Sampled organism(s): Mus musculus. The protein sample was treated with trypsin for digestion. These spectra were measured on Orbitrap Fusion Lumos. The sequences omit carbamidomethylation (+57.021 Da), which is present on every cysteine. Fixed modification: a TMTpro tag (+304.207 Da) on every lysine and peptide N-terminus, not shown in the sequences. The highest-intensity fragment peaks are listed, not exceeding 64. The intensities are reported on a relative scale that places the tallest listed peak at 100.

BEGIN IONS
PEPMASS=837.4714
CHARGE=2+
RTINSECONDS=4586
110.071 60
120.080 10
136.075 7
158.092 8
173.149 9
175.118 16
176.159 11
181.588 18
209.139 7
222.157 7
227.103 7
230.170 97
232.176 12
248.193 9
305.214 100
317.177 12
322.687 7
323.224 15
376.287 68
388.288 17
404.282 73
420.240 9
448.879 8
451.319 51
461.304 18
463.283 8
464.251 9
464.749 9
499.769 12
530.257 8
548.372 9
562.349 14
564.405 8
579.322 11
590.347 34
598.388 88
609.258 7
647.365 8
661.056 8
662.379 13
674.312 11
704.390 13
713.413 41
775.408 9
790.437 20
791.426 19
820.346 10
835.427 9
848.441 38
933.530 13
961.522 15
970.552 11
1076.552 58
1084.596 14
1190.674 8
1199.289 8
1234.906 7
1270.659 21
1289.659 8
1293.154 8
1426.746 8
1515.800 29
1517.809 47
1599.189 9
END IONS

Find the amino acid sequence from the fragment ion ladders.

With m/z 837.4714 and charge 2+, the precursor has a neutral mass of 1672.928 Da.

The y series is read from the C-terminus and starts from water plus a proton (19.018):
y1 451.319: +432.301 = K(+304.21)
y2 598.388: +147.069 = F
y3 713.413: +115.025 = D
y? 970.552: +257.139 = a gap that may be R + T (this step gives no order)
y? 1084.596: +114.044 = possibly N, or G + G
y? 1270.659: +186.063 = a gap that may be W, or A + D, or E + G (this step gives no order)
Interval from the last y ion to the full peptide (MH+): 403.28 = V with the terminal +304.21

b series, reading in from the N-terminus, initial value a proton (1.007):
b1 404.282: +403.275 = V with the terminal +304.21
b2 461.304: +57.022 = G
b3 590.347: +129.043 = E
b4 647.365: +57.018 = G
b5 704.390: +57.025 = G
b6 791.426: +87.036 = S
b7 848.441: +57.015 = G
b8 961.522: +113.081 = L/I
b9 1076.552: +115.030 = D
Spacing between the final b ion and MH+ minus water: 579.37 = a gap that may be F + K(+304.21) (this step gives no order)

The matching sequence is VGEGGSGIDFK, which has a calculated mass of 1672.928 Da. The masses do not tell L from I, so that choice is not read from the ladders.

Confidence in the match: 99%
Annotated peaks:
imm(F)	120.080
intact tag	305.214
a1	376.287
b1	404.282
y1	451.319
b2	461.304
a3	562.349
b3	590.347
y2	598.388
b4	647.365
b5	704.390
y3	713.413
b6	791.426
b7	848.441
a8	933.530
b8	961.522
y6	970.552
b9	1076.552
y8	1084.596
y10	1270.659